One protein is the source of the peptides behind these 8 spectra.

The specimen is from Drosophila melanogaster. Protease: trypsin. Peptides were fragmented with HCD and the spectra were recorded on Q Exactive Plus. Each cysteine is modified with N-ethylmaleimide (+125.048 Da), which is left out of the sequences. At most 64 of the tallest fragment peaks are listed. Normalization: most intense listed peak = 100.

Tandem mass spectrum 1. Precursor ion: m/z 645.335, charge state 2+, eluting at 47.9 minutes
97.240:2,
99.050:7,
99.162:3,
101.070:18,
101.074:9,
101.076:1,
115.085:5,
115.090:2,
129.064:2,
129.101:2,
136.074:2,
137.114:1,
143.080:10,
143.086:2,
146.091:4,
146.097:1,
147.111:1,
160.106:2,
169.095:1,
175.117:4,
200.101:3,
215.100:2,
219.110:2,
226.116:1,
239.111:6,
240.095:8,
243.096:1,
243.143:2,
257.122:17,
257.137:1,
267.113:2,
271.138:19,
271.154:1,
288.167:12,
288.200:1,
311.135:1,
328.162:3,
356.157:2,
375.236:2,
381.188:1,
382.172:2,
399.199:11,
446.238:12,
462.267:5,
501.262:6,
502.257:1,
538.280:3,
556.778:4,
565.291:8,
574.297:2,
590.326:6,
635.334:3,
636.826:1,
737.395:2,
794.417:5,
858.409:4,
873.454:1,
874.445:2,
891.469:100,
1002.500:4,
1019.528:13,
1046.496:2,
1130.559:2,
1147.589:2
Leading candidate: AAQQPGFQSSLR, 99%
Annotation: 101.070 = Imm-Q, 115.085 = a(2), 143.080 = b(2), 175.117 = y(1), 243.143 = a(3), 271.138 = b(3), 288.200 = y(2), 328.162 = internal-AQQ, 375.236 = y(3), 381.188 = b(4)-H2O, 382.172 = b(4)-NH3, 399.199 = b(4), 446.238 = y(8)++, 462.267 = y(4), 501.262 = y(9)-H2O++, 565.291 = y(10)-H2O++, 574.297 = y(10)++, 590.326 = y(5), 636.826 = precursor-NH3++, 737.395 = y(6), 794.417 = y(7), 873.454 = y(8)-H2O, 874.445 = y(8)-NH3, 891.469 = y(8), 1002.500 = y(9)-NH3, 1019.528 = y(9), 1130.559 = y(10)-NH3, 1147.589 = y(10)

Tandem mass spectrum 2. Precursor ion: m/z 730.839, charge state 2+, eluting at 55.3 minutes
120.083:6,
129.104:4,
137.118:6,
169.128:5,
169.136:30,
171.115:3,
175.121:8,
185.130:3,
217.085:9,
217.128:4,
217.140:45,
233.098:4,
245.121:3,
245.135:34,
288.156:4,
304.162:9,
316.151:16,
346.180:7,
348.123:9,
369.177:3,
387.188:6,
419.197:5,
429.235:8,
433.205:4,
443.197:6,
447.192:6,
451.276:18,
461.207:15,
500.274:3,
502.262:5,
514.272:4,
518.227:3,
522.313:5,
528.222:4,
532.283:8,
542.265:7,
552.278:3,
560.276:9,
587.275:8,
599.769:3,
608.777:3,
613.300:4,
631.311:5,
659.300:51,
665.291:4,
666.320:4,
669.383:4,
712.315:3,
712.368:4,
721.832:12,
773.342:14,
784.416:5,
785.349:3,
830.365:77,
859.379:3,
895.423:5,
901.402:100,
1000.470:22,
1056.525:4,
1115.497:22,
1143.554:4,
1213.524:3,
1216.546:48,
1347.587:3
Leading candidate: LMTDVAGNPEEER, 99%
Annotation: 171.115 = internal-VA, 175.121 = y(1), 217.140 = a(2), 245.135 = b(2), 304.162 = y(2), 316.151 = internal-TDV, 346.180 = b(3), 348.123 = internal-MTD, 387.188 = internal-TDVA, 433.205 = y(3), 443.197 = b(4)-H2O, 447.192 = internal-MTDV, 461.207 = b(4), 532.283 = a(5), 542.265 = b(5)-H2O, 560.276 = b(5), 599.769 = y(11)-H2O++, 608.777 = y(11)++, 613.300 = b(6)-H2O, 631.311 = b(6), 659.300 = y(5), 665.291 = y(12)-H2O++, 721.832 = precursor-H2O++, 773.342 = y(6), 785.349 = b(8)-NH3, 830.365 = y(7), 901.402 = y(8), 1000.470 = y(9), 1115.497 = y(10), 1216.546 = y(11), 1347.587 = y(12)

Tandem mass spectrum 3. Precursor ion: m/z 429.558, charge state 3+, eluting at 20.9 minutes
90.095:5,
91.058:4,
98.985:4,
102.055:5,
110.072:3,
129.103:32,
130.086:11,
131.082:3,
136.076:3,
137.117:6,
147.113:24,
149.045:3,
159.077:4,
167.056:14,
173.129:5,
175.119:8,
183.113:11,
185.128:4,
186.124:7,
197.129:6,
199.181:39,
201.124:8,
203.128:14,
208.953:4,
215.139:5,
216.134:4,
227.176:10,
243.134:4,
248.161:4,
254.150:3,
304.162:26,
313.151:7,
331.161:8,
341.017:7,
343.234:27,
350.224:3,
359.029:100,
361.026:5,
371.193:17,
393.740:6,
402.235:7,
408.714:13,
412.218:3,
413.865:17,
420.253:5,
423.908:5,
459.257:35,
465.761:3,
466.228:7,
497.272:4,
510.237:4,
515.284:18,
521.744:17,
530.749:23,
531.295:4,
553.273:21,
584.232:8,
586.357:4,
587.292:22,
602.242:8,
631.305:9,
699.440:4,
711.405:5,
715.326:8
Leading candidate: LLEDGKGDPNTK, 99%
Annotation: 102.055 = Imm-E, 129.103 = y(1)-H2O, 130.086 = y(1)-NH3, 147.113 = y(1), 199.181 = a(2), 227.176 = b(2), 248.161 = y(2), 313.151 = internal-PNT, 408.714 = y(8)++, 459.257 = y(4), 466.228 = y(9)++, 521.744 = y(10)-H2O++, 530.749 = y(10)++, 587.292 = y(11)++, 631.305 = y(6)

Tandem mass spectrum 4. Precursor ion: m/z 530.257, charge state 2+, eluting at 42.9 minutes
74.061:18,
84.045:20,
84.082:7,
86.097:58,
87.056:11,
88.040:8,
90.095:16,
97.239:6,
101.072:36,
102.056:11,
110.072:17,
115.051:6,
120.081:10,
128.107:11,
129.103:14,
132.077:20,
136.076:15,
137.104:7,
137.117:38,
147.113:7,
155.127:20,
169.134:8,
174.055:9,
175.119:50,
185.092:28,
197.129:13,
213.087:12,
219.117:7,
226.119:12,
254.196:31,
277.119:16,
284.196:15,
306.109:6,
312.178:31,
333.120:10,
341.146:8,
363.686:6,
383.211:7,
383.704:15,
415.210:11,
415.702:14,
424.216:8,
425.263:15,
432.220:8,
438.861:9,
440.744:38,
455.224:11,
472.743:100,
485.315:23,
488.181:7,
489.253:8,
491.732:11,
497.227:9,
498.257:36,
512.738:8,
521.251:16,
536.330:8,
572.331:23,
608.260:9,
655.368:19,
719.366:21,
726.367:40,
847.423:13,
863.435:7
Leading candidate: DPQM(ox)FIHR, 99%
Annotation: 84.045 = Imm-Q-NH3, 86.097 = Imm-L/I, 88.040 = a(1), 101.072 = Imm-Q, 110.072 = Imm-H, 120.081 = Imm-F, 175.119 = y(1), 185.092 = a(2), 213.087 = b(2), 312.178 = y(2), 341.146 = b(3), 415.702 = y(6)-NH3++, 424.216 = y(6)++, 425.263 = y(3), 440.744 = y(7)-CH4SO++, 472.743 = y(7)++, 488.181 = b(4), 498.257 = precursor-CH4SO++, 521.251 = precursor-H2O++, 572.331 = y(4), 655.368 = y(5)-CH4SO, 719.366 = y(5), 847.423 = y(6)

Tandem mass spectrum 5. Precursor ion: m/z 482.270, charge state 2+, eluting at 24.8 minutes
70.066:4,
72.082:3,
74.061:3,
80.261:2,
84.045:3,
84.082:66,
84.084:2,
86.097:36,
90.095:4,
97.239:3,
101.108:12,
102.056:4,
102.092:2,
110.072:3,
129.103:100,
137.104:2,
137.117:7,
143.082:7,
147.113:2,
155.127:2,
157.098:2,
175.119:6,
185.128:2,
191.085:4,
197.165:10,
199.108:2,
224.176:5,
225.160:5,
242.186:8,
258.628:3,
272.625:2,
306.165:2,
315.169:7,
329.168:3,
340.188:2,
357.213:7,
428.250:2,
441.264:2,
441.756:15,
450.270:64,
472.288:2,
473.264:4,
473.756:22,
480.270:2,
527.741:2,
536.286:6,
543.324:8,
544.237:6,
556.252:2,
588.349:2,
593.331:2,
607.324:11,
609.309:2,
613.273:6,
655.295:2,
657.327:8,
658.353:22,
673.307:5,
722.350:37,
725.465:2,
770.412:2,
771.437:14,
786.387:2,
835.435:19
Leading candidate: KLDATIM(ox)R, 99%
Annotation: 74.061 = Imm-T, 84.082 = Imm-K-NH3, 86.097 = Imm-L/I, 101.108 = a(1), 175.119 = y(1), 224.176 = b(2)-H2O, 225.160 = b(2)-NH3, 242.186 = b(2), 340.188 = b(3)-NH3, 357.213 = b(3), 428.250 = b(4), 450.270 = precursor-CH4SO++, 472.288 = y(4)-CH4SO, 473.264 = precursor-H2O++, 473.756 = precursor-NH3++, 536.286 = y(4), 543.324 = y(5)-CH4SO, 607.324 = y(5), 658.353 = y(6)-CH4SO, 722.350 = y(6), 771.437 = y(7)-CH4SO, 835.435 = y(7)

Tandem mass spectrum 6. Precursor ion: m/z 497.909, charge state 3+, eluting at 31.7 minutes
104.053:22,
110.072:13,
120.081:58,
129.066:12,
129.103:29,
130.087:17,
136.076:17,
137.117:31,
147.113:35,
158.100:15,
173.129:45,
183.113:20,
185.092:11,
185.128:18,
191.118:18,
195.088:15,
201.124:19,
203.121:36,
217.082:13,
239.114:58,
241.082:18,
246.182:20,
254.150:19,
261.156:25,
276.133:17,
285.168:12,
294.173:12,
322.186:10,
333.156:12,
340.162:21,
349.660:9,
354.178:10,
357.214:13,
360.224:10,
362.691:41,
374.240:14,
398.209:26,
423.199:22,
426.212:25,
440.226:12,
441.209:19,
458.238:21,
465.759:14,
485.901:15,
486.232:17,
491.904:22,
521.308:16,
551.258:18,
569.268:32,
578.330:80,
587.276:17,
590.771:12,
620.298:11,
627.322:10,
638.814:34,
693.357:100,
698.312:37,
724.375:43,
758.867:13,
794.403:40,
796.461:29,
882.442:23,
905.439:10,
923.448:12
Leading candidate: THTTQETDGFQVK, 99%
Annotation: 110.072 = Imm-H, 120.081 = Imm-F, 129.103 = y(1)-H2O, 130.087 = y(1)-NH3, 147.113 = y(1), 217.082 = internal-TD, 239.114 = b(2), 246.182 = y(2), 261.156 = y(4)++, 276.133 = b(5)-H2O++, 333.156 = internal-GFQ, 340.162 = b(3), 349.660 = b(6)++, 357.214 = y(3)-NH3, 374.240 = y(3), 423.199 = b(4)-H2O, 441.209 = b(4), 491.904 = precursor-H2O+++, 521.308 = y(4), 551.258 = b(5)-H2O, 569.268 = b(5), 578.330 = y(5), 693.357 = y(6), 698.312 = b(6), 794.403 = y(7), 905.439 = y(8)-H2O, 923.448 = y(8)

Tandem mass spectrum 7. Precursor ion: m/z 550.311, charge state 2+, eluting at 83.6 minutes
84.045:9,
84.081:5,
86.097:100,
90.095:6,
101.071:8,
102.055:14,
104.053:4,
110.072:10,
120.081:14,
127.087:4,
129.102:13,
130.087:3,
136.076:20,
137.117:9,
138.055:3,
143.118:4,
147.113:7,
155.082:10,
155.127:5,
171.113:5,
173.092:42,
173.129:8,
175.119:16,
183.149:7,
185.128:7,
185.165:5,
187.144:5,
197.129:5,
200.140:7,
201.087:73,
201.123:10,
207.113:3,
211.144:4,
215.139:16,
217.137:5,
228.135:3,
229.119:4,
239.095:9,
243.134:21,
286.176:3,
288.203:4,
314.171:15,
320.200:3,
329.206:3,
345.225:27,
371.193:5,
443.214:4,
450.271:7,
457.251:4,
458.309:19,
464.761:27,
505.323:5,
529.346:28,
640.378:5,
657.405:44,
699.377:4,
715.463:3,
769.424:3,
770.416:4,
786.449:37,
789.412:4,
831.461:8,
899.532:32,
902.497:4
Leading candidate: AELEQALGIR, 99%
Annotation: 84.045 = Imm-E-H2O, 86.097 = Imm-L/I, 101.071 = Imm-Q, 102.055 = Imm-E, 143.118 = internal-LG-CO, 171.113 = internal-LG, 173.092 = a(2), 175.119 = y(1), 185.128 = internal-AL, 201.087 = b(2), 215.139 = internal-EL-CO, 243.134 = internal-EL, 286.176 = a(3), 288.203 = y(2), 314.171 = b(3), 329.206 = y(6)++, 345.225 = y(3), 371.193 = internal-LEQ, 443.214 = b(4), 450.271 = y(8)++, 458.309 = y(4), 529.346 = y(5), 640.378 = y(6)-NH3, 657.405 = y(6), 769.424 = y(7)-NH3, 786.449 = y(7), 899.532 = y(8)

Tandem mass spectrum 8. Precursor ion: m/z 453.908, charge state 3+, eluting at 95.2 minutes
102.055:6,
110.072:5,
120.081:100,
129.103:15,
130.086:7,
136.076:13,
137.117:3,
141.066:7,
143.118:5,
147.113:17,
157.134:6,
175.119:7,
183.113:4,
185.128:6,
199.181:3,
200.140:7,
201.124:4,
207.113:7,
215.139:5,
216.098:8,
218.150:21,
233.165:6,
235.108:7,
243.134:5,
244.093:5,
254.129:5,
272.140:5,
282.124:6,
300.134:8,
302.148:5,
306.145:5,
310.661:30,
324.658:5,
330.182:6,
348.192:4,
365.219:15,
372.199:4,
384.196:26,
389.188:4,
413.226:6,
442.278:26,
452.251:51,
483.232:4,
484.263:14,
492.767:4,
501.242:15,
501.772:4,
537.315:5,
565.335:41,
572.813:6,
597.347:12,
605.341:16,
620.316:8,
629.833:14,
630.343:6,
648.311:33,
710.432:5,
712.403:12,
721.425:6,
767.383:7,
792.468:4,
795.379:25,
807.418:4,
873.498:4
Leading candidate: TNREFFLSFAK, 99%
Annotation: 102.055 = Imm-E, 120.081 = Imm-F, 129.103 = y(1)-H2O, 130.086 = y(1)-NH3, 147.113 = y(1), 183.113 = y(3)++, 200.140 = y(2)-H2O, 201.124 = y(2)-NH3, 207.113 = internal-SF-CO, 216.098 = b(2), 218.150 = y(2), 235.108 = internal-SF, 306.145 = internal-SFA, 324.658 = b(5)++, 348.192 = y(3)-NH3, 365.219 = y(3), 372.199 = b(3), 389.188 = b(6)-H2O++, 452.251 = y(4), 483.232 = b(4)-H2O, 501.242 = b(4), 565.335 = y(5), 572.813 = y(9)++, 620.316 = a(5), 629.833 = y(10)++, 648.311 = b(5), 712.403 = y(6), 767.383 = a(6), 795.379 = b(6)

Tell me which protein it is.
Brahma-associated protein of 60 kDa (Bap60, Q9VYG2).

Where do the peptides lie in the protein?
AAQQPGFQSSLR (77-88), KLDATIMR (158-165), LLEDGKGDPNTK (218-229), THTTQETDGFQVK (262-274), TNREFFLSFAK (436-446), DPQMFIHR (447-454), LMTDVAGNPEEER (465-477), AELEQALGIR (504-513).

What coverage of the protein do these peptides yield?
In residues: 87 of 515, or 17%.